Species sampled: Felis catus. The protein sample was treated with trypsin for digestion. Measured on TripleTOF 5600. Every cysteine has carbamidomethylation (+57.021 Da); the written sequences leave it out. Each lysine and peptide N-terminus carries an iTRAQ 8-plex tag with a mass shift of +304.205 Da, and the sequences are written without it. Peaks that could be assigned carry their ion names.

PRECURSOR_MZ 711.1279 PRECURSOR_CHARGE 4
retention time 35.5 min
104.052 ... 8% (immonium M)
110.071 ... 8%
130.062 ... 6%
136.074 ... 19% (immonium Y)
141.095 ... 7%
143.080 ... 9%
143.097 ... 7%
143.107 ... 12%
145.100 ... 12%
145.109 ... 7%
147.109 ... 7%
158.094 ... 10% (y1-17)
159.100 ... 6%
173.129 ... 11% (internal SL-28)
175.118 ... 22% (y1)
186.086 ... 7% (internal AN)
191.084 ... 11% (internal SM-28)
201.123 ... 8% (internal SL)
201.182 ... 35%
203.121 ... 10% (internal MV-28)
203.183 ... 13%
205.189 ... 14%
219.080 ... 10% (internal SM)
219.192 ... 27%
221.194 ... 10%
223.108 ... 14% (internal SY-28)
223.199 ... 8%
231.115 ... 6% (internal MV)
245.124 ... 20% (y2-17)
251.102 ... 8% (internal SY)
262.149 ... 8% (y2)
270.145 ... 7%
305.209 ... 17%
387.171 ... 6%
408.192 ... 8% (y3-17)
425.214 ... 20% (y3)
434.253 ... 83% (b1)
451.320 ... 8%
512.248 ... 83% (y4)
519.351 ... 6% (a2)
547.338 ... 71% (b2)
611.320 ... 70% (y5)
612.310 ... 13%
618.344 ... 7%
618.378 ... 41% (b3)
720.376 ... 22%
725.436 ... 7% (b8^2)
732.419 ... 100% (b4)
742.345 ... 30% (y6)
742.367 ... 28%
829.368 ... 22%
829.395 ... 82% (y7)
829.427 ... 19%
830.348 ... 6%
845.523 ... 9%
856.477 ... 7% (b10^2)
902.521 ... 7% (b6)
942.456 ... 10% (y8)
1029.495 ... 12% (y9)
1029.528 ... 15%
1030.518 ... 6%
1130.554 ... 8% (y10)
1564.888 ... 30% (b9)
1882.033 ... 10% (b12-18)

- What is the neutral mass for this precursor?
  Neutral mass = 4 × (m/z − 1.00728) = 2840.482 Da.

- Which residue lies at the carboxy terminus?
  Arginine, written R.

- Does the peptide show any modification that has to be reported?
  No.

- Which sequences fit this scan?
  ELANLGKDDFTSLSMVSYSR
Posterior probability: 0.99
Could also be: none